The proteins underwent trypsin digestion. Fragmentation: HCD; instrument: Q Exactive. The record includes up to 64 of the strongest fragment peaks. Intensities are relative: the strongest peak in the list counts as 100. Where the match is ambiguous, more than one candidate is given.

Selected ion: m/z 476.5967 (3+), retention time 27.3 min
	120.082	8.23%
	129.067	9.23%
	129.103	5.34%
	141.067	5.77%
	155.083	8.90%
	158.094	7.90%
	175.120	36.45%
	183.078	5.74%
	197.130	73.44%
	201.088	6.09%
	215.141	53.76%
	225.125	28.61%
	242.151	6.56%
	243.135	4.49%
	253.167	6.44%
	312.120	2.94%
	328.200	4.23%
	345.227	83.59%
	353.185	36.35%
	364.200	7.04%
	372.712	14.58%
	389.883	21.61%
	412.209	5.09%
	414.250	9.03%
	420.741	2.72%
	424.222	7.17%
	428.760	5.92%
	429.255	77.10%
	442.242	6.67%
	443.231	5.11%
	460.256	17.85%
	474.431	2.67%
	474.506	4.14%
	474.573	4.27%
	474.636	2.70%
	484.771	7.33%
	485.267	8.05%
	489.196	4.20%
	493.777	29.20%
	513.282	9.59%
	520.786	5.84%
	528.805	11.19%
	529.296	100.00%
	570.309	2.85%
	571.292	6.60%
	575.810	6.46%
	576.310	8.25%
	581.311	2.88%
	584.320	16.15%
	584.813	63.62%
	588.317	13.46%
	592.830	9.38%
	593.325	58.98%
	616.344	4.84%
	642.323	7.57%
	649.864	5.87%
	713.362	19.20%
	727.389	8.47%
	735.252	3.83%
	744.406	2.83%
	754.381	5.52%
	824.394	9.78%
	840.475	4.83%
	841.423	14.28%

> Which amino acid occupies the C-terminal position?
Arginine, symbol R.

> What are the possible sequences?
ELQAELRQN(+0.98)GLR, 0.99

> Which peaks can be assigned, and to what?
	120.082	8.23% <n/a>
	129.067	9.23% <n/a>
	129.103	5.34% <n/a>
	141.067	5.77% <n/a>
	155.083	8.90% <n/a>
	158.094	7.90% <y1-NH3>
	175.120	36.45% <y1>
	183.078	5.74% <int. AE-H2O>
	197.130	73.44% <n/a>
	201.088	6.09% <int. AE>
	215.141	53.76% <a2>
	225.125	28.61% <b2-H2O>
	242.151	6.56% <int. LQ>
	243.135	4.49% <b2>
	253.167	6.44% <n/a>
	312.120	2.94% <n/a>
	328.200	4.23% <y3-NH3>
	345.227	83.59% <y3>
	353.185	36.35% <b3-H2O>
	364.200	7.04% <y6-NH3^2+>
	372.712	14.58% <y6^2+>
	389.883	21.61% <n/a>
	412.209	5.09% <n/a>
	414.250	9.03% <n/a>
	420.741	2.72% <y7-NH3^2+>
	424.222	7.17% <b4-H2O>
	428.760	5.92% <n/a>
	429.255	77.10% <y7^2+>
	442.242	6.67% <y4-H2O>
	443.231	5.11% <y4-NH3>
	460.256	17.85% <y4>
	474.431	2.67% <n/a>
	474.506	4.14% <n/a>
	474.573	4.27% <n/a>
	474.636	2.70% <n/a>
	484.771	7.33% <b8^2+>
	485.267	8.05% <y8-NH3^2+>
	489.196	4.20% <n/a>
	493.777	29.20% <y8^2+>
	513.282	9.59% <int. LRQN(+0.98)>
	520.786	5.84% <y9-NH3^2+>
	528.805	11.19% <n/a>
	529.296	100.00% <y9^2+>
	570.309	2.85% <n/a>
	571.292	6.60% <y5-NH3>
	575.810	6.46% <n/a>
	576.310	8.25% <n/a>
	581.311	2.88% <n/a>
	584.320	16.15% <y10-H2O^2+>
	584.813	63.62% <y10-NH3^2+>
	588.317	13.46% <y5>
	592.830	9.38% <n/a>
	593.325	58.98% <y10^2+>
	616.344	4.84% <n/a>
	642.323	7.57% <n/a>
	649.864	5.87% <y11^2+>
	713.362	19.20% <n/a>
	727.389	8.47% <y6-NH3>
	735.252	3.83% <n/a>
	744.406	2.83% <n/a>
	754.381	5.52% <n/a>
	824.394	9.78% <n/a>
	840.475	4.83% <y7-NH3>
	841.423	14.28% <n/a>

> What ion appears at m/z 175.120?
m/z 175.120: y1, the last residue (R), charge 1+.

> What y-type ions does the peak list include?
y1, y3, y4, y5, y6, y7, y8, y9, y10 and y11.

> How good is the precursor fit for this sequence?
Expected m/z 476.5916; deviation +10.8 ppm.

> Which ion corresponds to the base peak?
What appears at m/z 529.296 is y9^2+, namely the last 9 residues (AELRQNGLR), charge 2+.